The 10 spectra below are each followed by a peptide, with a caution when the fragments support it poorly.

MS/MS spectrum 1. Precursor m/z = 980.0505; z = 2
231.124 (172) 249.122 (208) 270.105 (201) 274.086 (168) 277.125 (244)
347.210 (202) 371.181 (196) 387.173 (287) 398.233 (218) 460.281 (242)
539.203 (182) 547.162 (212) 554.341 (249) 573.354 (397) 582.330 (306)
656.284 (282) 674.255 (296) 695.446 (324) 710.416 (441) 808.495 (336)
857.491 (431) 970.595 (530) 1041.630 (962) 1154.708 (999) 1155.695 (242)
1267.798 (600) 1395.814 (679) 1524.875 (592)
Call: GTEFEGAIIALFHLLATR, probability 99%
Formula: C91H143N23O25
Cleavages seen: 11 of 17
Source protein: Protein transport protein SEC61 subunit alpha (SEC61A1, A0A671W4K6)
Measured neutral mass: 1958.086 Da
Fragment ions:
- 270.105: b_3-H2O
- 347.210: y_3
- 460.281: y_4
- 573.354: y_5
- 674.255: b_7-H2O
- 710.416: y_6
- 857.491: y_7
- 970.595: y_8
- 1041.630: y_9
- 1154.708: y_10
- 1155.695: y_10+i
- 1267.798: y_11
- 1395.814: y_13
- 1524.875: y_14

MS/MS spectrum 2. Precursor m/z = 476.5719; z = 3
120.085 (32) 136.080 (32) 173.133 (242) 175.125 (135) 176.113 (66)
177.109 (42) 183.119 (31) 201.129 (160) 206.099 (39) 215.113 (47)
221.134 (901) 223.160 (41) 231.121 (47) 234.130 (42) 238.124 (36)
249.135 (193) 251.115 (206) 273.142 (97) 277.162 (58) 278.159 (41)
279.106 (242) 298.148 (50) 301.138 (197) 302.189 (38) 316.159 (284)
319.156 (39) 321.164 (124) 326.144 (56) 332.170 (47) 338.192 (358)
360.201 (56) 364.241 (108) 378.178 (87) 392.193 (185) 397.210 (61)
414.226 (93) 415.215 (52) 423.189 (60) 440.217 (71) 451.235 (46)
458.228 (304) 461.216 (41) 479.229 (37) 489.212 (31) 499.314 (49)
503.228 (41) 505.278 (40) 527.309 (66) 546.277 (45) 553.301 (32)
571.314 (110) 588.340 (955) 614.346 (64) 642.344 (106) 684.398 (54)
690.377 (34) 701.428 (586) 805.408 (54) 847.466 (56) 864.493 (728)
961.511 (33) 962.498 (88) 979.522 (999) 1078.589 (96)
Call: TFTVDYLLHYR, probability 99%
Formula: C68H98N16O18
Cleavages seen: 8 of 10
Source protein: Ependymin-2-like (LOC115590600, A0A671U283)
Measured neutral mass: 1426.694 Da
Fragment ions:
- 120.085: imm F
- 136.080: imm Y
- 173.133: int(TV-CO)
- 175.125: y_1
- 183.119: int(TV-H2O)
- 201.129: int(TV)
- 221.134: a_2
- 231.121: b_2-H2O
- 249.135: b_2
- 273.142: int(HY-CO)
- 277.162: int(YL)
- 279.106: int(DY)
- 298.148: int(TVD-H2O)
- 301.138: int(HY)
- 316.159: int(TVD)
- 321.164: y_2-NH3
- 332.170: b_3-H2O
- 338.192: y_2
- 360.201: y_8^3
- 364.241: int(LLH)
- 378.178: int(VDY)
- 392.193: int(DYL)
- 414.226: int(LHY)
- 458.228: y_3-NH3
- 479.229: int(TVDY)
- 505.278: int(DYLL)
- 527.309: int(YLLH)
- 546.277: b_5-H2O
- 571.314: y_4-NH3
- 588.340: y_4
- 684.398: y_5-NH3
- 701.428: y_5
- 847.466: y_6-NH3
- 864.493: y_6
- 961.511: y_7-H2O
- 962.498: y_7-NH3
- 979.522: y_7
- 1078.589: y_8

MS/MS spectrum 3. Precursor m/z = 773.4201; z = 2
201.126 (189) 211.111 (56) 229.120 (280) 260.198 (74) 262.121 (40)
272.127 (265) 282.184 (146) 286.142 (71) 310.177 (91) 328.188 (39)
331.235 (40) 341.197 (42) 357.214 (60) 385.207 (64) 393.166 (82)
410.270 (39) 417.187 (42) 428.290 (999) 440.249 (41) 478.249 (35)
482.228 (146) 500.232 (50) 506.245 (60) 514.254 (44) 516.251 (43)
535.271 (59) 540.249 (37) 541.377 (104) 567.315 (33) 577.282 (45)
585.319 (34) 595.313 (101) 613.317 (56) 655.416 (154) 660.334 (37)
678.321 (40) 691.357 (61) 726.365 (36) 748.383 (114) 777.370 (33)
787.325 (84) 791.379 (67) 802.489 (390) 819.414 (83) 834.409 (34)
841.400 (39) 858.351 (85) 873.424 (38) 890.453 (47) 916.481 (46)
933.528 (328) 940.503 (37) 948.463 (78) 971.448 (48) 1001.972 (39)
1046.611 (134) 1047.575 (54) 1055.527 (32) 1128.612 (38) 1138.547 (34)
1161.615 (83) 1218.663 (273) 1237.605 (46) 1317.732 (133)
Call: EVVGDLMFNIPAIK, probability 99%
Formula: C71H116N16O20S
Cleavages seen: 11 of 13
Measured neutral mass: 1544.826 Da
Fragment ions:
- 201.126: a_2
- 211.111: b_2-H2O
- 229.120: b_2
- 260.198: y_2
- 262.121: int(FN)
- 272.127: int(VGD)
- 282.184: int(IPA)
- 286.142: int(GDL)
- 310.177: b_3-H2O
- 328.188: b_3
- 331.235: y_3
- 357.214: a_4
- 385.207: b_4
- 393.166: int(MFN)
- 417.187: int(GDLM)
- 428.290: y_4
- 482.228: b_5-H2O
- 500.232: b_5
- 506.245: int(LMFN)
- 541.377: y_5
- 585.319: a_6
- 595.313: b_6-H2O
- 613.317: b_6
- 655.416: y_6
- 802.489: y_7
- 873.424: b_8-H2O
- 933.528: y_8
- 1046.611: y_9
- 1218.663: y_11
- 1317.732: y_12

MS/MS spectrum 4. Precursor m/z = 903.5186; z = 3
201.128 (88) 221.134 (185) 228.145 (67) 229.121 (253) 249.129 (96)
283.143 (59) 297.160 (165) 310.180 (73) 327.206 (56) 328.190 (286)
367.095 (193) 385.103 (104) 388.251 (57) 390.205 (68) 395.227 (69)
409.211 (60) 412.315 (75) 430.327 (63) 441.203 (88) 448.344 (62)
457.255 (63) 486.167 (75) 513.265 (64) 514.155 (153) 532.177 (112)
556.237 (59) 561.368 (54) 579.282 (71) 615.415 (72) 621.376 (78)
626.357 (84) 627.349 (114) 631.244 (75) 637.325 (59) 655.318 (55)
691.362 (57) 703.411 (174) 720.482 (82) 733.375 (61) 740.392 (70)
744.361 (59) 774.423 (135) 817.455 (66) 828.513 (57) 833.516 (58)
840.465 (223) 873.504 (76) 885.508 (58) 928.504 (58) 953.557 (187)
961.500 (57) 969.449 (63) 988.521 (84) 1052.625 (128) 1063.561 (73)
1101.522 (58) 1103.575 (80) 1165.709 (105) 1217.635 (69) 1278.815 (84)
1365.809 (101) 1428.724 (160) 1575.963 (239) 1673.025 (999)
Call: DIVINANPAQPPLSLLVLHSLLSQR, probability 99%
Formula: C122H206N34O35
Cleavages seen: 14 of 24
Source protein: Aminoacyl tRNA synthetase complex interacting multifunctional protein 2 (AIMP2, A0A671XE01)
Measured neutral mass: 2707.534 Da
Fragment ions:
- 201.128: a_2
- 229.121: b_2
- 283.143: int(ANP)
- 297.160: int(PAQ)
- 310.180: b_3-H2O
- 327.206: int(VIN)
- 328.190: b_3
- 390.205: y_3
- 395.227: int(PPLS)
- 626.357: b_6
- 703.411: y_6
- 740.392: b_7
- 828.513: y_15-NH3^2
- 840.465: y_7
- 953.557: y_8
- 1052.625: y_9
- 1165.709: y_10
- 1278.815: y_11
- 1365.809: y_12
- 1575.963: y_14
- 1673.025: y_15

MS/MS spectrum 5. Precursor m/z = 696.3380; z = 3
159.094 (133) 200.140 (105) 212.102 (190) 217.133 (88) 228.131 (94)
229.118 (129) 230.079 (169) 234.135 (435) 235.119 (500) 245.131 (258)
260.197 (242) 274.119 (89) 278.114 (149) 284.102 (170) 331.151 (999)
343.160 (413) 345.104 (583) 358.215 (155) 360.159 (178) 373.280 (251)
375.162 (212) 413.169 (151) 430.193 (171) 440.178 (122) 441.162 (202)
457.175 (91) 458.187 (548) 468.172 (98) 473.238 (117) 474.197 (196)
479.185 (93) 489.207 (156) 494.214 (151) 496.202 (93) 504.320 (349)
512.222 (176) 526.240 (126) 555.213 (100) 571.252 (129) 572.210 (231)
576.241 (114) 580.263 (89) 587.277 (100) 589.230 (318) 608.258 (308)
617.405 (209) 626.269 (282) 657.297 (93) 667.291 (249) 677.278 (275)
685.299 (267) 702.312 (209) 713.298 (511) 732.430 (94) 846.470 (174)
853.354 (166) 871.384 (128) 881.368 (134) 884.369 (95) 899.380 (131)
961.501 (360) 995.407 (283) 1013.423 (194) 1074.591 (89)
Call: HPNYNSWNIDNDIMLIK, probability 99%
Formula: C93H139N25O28S
Cleavages seen: 13 of 16
Measured neutral mass: 2085.992 Da
Fragment ions:
- 159.094: imm W
- 200.140: int(NI-CO)
- 212.102: int(PN)
- 217.133: int(IM-CO)
- 228.131: int(NI)
- 229.118: int(ID)
- 230.079: int(DN)
- 235.119: b_2
- 245.131: int(IM)
- 260.197: y_2
- 274.119: int(SW)
- 278.114: int(NY)
- 331.151: b_3-H2O
- 343.160: int(NID)
- 345.104: int(DND)
- 358.215: int(IML)
- 360.159: int(DIM)
- 373.280: y_3
- 375.162: int(PNY)
- 458.187: int(IDND)
- 473.238: int(DIML)
- 474.197: int(NDIM)
- 479.185: int(NYNS)
- 489.207: int(PNYN)
- 494.214: b_4-H2O
- 504.320: y_4
- 512.222: b_4
- 576.241: int(PNYNS)
- 608.258: b_5-H2O
- 617.405: y_5
- 626.269: b_5
- 685.299: a_6
- 713.298: b_6
- 732.430: y_6
- 846.470: y_7
- 871.384: a_7
- 881.368: b_7-H2O
- 899.380: b_7
- 961.501: y_8
- 995.407: b_8-H2O
- 1013.423: b_8
- 1074.591: y_9

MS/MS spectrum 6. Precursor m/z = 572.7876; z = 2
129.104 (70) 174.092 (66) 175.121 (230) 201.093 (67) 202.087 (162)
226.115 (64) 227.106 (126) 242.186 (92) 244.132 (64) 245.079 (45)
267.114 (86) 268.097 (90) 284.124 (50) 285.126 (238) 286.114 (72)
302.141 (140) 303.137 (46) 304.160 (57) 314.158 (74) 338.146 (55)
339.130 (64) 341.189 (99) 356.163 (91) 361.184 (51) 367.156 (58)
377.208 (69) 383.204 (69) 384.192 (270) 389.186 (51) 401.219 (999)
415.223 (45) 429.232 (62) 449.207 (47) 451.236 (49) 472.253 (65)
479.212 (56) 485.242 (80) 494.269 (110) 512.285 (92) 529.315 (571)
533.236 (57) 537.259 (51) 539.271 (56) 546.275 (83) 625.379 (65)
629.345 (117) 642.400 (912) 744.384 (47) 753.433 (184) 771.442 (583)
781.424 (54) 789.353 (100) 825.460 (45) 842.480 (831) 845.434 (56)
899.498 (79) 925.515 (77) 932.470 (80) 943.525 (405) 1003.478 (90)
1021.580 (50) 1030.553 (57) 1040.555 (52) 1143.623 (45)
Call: NSTAELKPER, probability 99%
Formula: C47H81N15O18
Cleavages seen: 9 of 9
Source protein: Homogentisate 1,2-dioxygenase (HGD, A0A671WHY1)
Measured neutral mass: 1143.561 Da
Fragment ions:
- 174.092: a_2
- 175.121: y_1
- 201.093: int(AE)
- 202.087: b_2
- 227.106: int(PE)
- 242.186: int(LK)
- 284.124: int(TAE-H2O)
- 285.126: b_3-H2O
- 286.114: b_3-NH3
- 302.141: int(TAE)
- 303.137: b_3
- 304.160: y_2
- 356.163: b_4-H2O
- 377.208: y_6-H2O^2
- 383.204: y_3-H2O
- 384.192: y_3-NH3
- 401.219: y_3
- 415.223: int(TAEL)
- 472.253: y_8^2
- 512.285: y_4-NH3
- 529.315: y_4
- 625.379: y_5-NH3
- 642.400: y_5
- 744.384: b_7
- 753.433: y_6-H2O
- 771.442: y_6
- 825.460: y_7-NH3
- 842.480: y_7
- 925.515: y_8-H2O
- 943.525: y_8
- 1030.553: y_9

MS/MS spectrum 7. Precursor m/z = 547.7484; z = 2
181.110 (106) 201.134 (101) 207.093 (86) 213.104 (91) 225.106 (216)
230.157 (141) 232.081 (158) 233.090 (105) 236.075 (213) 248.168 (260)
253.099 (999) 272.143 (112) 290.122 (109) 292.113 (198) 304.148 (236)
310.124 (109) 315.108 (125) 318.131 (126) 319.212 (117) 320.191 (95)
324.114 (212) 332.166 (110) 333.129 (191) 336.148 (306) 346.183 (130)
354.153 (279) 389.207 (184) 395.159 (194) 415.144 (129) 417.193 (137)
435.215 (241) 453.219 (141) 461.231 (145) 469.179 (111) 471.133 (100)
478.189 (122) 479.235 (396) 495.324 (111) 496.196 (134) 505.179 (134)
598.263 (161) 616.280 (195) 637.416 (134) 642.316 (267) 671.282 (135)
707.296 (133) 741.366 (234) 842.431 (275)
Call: DHTVYC[Carbamidomethyl]ATK, probability 99%
Formula: C46H71N13O16S
Cleavages seen: 6 of 8
Source protein: Dicarbonyl/L-xylulose reductase (DCXR, A0A671V8J5)
Measured neutral mass: 1093.482 Da
Fragment ions:
- 225.106: a_2
- 230.157: y_2-H2O
- 232.081: int(C[Carbamidomethyl]A)
- 248.168: y_2
- 253.099: b_2
- 319.212: y_3
- 324.114: int(YC[Carbamidomethyl])
- 333.129: int(C[Carbamidomethyl]AT)
- 336.148: b_3-H2O
- 354.153: b_3
- 435.215: b_4-H2O
- 453.219: b_4
- 461.231: y_4-H2O
- 479.235: y_4
- 496.196: int(YC[Carbamidomethyl]AT)
- 598.263: b_5-H2O
- 616.280: b_5
- 642.316: y_5
- 741.366: y_6
- 842.431: y_7

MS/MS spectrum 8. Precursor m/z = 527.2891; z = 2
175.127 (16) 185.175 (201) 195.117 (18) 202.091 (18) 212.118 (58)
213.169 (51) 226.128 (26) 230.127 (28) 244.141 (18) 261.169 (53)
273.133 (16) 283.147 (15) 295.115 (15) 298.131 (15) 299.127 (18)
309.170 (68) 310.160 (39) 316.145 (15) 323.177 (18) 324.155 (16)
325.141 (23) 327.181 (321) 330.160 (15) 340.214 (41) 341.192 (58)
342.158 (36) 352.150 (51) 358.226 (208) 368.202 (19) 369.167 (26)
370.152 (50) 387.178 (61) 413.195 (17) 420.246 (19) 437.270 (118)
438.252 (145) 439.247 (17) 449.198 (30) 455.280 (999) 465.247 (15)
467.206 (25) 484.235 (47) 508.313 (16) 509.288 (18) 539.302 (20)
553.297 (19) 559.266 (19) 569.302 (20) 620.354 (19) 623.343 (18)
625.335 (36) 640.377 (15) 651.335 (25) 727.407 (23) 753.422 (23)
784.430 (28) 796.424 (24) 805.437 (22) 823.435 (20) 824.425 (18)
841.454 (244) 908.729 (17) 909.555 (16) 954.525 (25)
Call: VIGGSNAPPNK, probability 60%; or anything else, probability 40%
Measured neutral mass: 1052.564 Da
Fragment ions:
- 341.192: y_3-NH3
- 438.252: y_4-NH3
- 509.288: y_5-NH3
- 823.435: y_9-H2O
- 824.425: y_9-H2O+i
- 954.525: y_10

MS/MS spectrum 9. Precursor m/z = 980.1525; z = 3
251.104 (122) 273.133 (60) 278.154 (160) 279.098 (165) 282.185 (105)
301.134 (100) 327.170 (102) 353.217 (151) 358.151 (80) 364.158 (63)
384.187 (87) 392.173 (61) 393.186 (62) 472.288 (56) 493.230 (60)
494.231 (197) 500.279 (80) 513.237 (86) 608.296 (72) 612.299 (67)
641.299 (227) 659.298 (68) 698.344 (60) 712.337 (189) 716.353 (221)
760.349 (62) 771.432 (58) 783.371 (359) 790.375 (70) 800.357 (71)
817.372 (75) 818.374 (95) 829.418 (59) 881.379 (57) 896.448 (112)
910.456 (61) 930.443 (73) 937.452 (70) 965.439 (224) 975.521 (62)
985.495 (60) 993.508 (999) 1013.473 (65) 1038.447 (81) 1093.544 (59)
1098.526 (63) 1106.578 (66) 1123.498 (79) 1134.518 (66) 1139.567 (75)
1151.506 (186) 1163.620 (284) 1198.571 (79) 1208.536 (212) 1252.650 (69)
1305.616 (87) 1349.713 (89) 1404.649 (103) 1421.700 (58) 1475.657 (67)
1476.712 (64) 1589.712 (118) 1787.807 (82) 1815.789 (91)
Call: DYLTSTHFWGPVANWGLPIAAFTDMK, probability 99%
Formula: C139H196N32O37S
Cleavages seen: 21 of 25
Source protein: Mitochondrial pyruvate carrier (MPC1, A0A671YBX3)
Measured neutral mass: 2937.436 Da
Fragment ions:
- 251.104: a_2
- 273.133: int(NW-CO)
- 278.154: y_2
- 279.098: b_2
- 282.185: int(PIA)
- 301.134: int(NW)
- 353.217: int(PIAA)
- 358.151: int(NWG)
- 392.173: b_3
- 393.186: y_3
- 493.230: b_4
- 494.231: y_4
- 500.279: int(PIAAF)
- 641.299: y_5
- 712.337: y_6
- 783.371: y_7
- 790.375: a_7
- 800.357: b_7-H2O
- 818.374: b_7
- 896.448: y_8
- 937.452: a_8
- 965.439: b_8
- 975.521: y_9-H2O
- 993.508: y_9
- 1013.473: b_18-NH3^2
- 1106.578: y_10
- 1151.506: b_9
- 1163.620: y_11
- 1208.536: b_10
- 1305.616: b_11
- 1349.713: y_12
- 1404.649: b_12
- 1475.657: b_13
- 1589.712: b_14
- 1815.789: b_16-NH3

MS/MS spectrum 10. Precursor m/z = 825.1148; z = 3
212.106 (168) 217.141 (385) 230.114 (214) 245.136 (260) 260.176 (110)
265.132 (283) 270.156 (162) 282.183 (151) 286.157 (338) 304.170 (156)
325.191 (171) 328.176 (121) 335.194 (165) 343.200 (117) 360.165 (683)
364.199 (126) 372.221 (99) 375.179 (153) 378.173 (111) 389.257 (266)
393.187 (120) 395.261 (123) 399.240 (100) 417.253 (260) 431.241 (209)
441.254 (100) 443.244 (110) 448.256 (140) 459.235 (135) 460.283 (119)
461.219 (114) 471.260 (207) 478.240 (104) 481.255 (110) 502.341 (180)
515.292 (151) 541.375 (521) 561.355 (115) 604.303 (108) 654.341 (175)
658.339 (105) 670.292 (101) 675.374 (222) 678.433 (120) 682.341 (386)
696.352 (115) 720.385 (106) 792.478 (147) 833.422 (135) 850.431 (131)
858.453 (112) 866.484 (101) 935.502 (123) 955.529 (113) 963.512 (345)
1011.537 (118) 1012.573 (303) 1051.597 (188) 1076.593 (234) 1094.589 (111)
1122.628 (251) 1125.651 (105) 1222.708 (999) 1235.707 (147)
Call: MLDVYTQISSIPIGYNHPALLK, probability 90%
Formula: C114H181N27O32S
Cleavages seen: 10 of 21
Source protein: 4-aminobutyrate aminotransferase, mitochondrial (ABAT, A0A671UYV3)
Measured neutral mass: 2472.323 Da
Fragment ions:
- 217.141: a_2
- 245.136: b_2
- 282.183: int(PAL)
- 325.191: int(TQI-H2O)
- 343.200: int(TQI)
- 360.165: b_3
- 378.173: int(DVY)
- 393.187: int(YTQ)
- 431.241: a_4
- 459.235: b_4
- 541.375: y_5
- 604.303: b_5-H2O
- 678.433: y_6
- 682.341: int(PIGYNH)
- 792.478: y_7
- 955.529: y_8
- 1012.573: y_9
- 1125.651: y_10
- 1222.708: y_11

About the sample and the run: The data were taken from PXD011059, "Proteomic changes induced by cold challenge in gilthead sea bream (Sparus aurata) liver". The sample originates from Sparus aurata. The digestion used trypsin. Which instrument? Q-Tof Ultima.